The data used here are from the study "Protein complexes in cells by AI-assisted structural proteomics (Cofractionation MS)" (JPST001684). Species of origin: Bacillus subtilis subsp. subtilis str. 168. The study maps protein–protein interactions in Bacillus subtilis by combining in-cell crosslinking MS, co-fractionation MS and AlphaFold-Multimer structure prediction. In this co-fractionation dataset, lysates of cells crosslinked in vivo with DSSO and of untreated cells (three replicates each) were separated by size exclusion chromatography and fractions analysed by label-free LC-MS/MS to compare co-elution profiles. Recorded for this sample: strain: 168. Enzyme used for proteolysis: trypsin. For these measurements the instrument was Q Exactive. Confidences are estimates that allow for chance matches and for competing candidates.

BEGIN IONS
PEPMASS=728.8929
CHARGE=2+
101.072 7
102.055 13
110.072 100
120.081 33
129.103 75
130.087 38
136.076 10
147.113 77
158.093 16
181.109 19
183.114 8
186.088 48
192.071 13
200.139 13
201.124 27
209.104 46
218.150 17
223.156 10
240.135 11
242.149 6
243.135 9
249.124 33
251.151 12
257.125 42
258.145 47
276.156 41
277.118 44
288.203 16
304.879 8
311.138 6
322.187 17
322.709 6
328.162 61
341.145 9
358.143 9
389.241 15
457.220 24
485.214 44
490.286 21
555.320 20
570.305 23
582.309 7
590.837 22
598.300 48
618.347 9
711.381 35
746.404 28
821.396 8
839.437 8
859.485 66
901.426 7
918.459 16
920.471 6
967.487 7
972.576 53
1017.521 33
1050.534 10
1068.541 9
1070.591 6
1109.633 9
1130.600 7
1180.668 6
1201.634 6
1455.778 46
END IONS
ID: FEAHLIQQTLEK
Confidence in the match: 99%
Molecular formula: C66H105N17O20
Monoisotopic mass: 1455.7722 Da
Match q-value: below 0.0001
Measured neutral mass: 1455.771 Da
Stretches of unproven order: F1-E2
Annotation:
110.072 → imm(H)
147.113 → y1
129.103 → y1-H2O
859.485 → y7
972.576 → y8
598.300 → b5
258.145 → y2-H2O
209.104 → int. AH
485.214 → b4
277.118 → b2
257.125 → int. QQ
276.156 → y2
130.087 → y1-NH3
711.381 → b6
249.124 → a2
120.081 → imm(F)
746.404 → y6
457.220 → a4
570.305 → a5
590.837 → y10 2+
490.286 → y4
555.320 → y9 2+
181.109 → int. AH-CO
322.187 → int. AHL
389.241 → y3
102.055 → imm(E)
251.151 → int. HL
1050.534 → b9-H2O
223.156 → int. HL-CO
1109.633 → y9
618.347 → y5
243.135 → int. LE
1068.541 → b9
839.437 → b7
582.309 → b10-H2O 2+
101.072 → imm(Q)
967.487 → b8
1180.668 → y10
242.149 → int. IQ